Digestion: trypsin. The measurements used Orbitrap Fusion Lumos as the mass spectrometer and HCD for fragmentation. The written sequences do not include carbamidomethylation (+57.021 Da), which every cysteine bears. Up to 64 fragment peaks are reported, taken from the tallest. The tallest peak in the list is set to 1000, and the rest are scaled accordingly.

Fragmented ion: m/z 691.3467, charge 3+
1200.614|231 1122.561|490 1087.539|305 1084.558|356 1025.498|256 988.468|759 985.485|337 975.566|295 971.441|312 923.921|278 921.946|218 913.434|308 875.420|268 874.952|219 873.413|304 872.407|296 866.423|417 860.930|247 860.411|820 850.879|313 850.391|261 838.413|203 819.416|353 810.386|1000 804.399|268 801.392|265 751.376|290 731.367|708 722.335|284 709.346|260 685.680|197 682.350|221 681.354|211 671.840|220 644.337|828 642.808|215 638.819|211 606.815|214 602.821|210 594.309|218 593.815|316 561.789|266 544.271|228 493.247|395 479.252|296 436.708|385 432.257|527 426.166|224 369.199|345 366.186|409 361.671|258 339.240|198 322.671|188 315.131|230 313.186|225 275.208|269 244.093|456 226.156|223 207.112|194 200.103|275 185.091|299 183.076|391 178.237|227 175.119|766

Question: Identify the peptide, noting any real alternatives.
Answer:
- FSVTHHYLVQESPDKER (99%)

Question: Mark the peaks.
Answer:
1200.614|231[y10] 1122.561|490[unassigned] 1087.539|305[y9] 1084.558|356[b9] 1025.498|256[unassigned] 988.468|759[y8] 985.485|337[b8] 975.566|295[unassigned] 971.441|312[y8-NH3] 923.921|278[unassigned] 921.946|218[unassigned] 913.434|308[unassigned] 875.420|268[unassigned] 874.952|219[unassigned] 873.413|304[b7 isotope] 872.407|296[b7] 866.423|417[unassigned] 860.930|247[y14-H2O++] 860.411|820[y7] 850.879|313[unassigned] 850.391|261[unassigned] 838.413|203[unassigned] 819.416|353[y13++] 810.386|1000[y13-H2O++] 804.399|268[unassigned] 801.392|265[unassigned] 751.376|290[unassigned] 731.367|708[y6] 722.335|284[unassigned] 709.346|260[b6] 685.680|197[precursor-NH3+++] 682.350|221[y11++] 681.354|211[unassigned] 671.840|220[unassigned] 644.337|828[y5] 642.808|215[unassigned] 638.819|211[unassigned] 606.815|214[b10++] 602.821|210[unassigned] 594.309|218[unassigned] 593.815|316[unassigned] 561.789|266[unassigned] 544.271|228[y9++] 493.247|395[b8++] 479.252|296[unassigned] 436.708|385[b7++] 432.257|527[y3] 426.166|224[unassigned] 369.199|345[unassigned] 366.186|409[y6++] 361.671|258[unassigned] 339.240|198[unassigned] 322.671|188[y5++] 315.131|230[unassigned] 313.186|225[unassigned] 275.208|269[unassigned] 244.093|456[unassigned] 226.156|223[unassigned] 207.112|194[a2] 200.103|275[unassigned] 185.091|299[internal SP] 183.076|391[unassigned] 178.237|227[unassigned] 175.119|766[y1]

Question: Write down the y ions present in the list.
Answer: y1, y3, y5, y6, y7, y8, y9, y10, y11 and y13.

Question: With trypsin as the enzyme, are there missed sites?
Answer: Yes, 1; the enzyme did not cut after K15.